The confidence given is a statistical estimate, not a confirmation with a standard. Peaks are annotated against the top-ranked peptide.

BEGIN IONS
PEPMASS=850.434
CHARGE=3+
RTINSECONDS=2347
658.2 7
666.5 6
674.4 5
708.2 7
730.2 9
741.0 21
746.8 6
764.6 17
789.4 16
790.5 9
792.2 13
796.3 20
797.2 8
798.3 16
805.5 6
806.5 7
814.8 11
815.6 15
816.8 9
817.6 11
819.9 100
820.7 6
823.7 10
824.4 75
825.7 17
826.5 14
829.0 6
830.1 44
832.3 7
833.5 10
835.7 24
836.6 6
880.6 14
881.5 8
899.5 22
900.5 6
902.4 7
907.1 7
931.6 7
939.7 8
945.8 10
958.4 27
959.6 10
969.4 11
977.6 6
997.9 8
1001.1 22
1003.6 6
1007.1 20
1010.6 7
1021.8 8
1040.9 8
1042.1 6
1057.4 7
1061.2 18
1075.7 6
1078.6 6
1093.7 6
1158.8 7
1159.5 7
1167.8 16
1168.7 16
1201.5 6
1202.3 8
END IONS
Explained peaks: {"y8": 958.4, "y9 +V": 1057.4, "y15^2": 835.7, "y18^2 +PEV": 997.9, "b8": 880.6, "b9 +P": 977.6, "b15^2": 796.3, "b22^2": 1202.3, "y6 or y13^2": 730.2, "b8 13C": 881.5}
Best hit: TIVLKPEVPLDDGDVIDSMFMSK 90%
Chemical formula: C113H185N25O37S2
Theoretical neutral mass: 2548.2805 Da
Cleavages seen: 6 of 22

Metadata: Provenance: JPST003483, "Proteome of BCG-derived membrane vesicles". The sample was taken from Mycobacterium tuberculosis variant bovis BCG. Digested with trypsin. Instrument of acquisition: LTQ Orbitrap Velos Pro. The fragment scans are low resolution (about ±0.5 m/z).